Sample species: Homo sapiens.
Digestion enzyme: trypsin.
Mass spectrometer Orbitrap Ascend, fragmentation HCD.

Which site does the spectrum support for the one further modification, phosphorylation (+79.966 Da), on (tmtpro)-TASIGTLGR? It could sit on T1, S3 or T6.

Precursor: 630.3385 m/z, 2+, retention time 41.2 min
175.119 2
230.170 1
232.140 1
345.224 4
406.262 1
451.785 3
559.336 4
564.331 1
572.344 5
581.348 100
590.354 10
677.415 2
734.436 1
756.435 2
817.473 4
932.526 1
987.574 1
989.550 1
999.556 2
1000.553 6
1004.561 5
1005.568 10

The evidence from b3 at 564.331, b4 at 677.415 and b5 at 734.436 fits T6 and not S3. b3 at 564.331, b4 at 677.415 and b5 at 734.436 can be matched with the modification on T6, but not with it on T1. The modification is located at T6, i.e. (tmtpro)-TASIGT(ph)LGR.

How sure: secure
Peak labels: y1 175.119 | y2 232.140 | y3 345.224 | b1 406.262 | b3 564.331 | precursor-H3PO4(2+) 581.348 | b4 677.415 | b5 734.436 | y8-H3PO4 756.435 | b6-H3PO4 817.473 | b8-H3PO4 987.574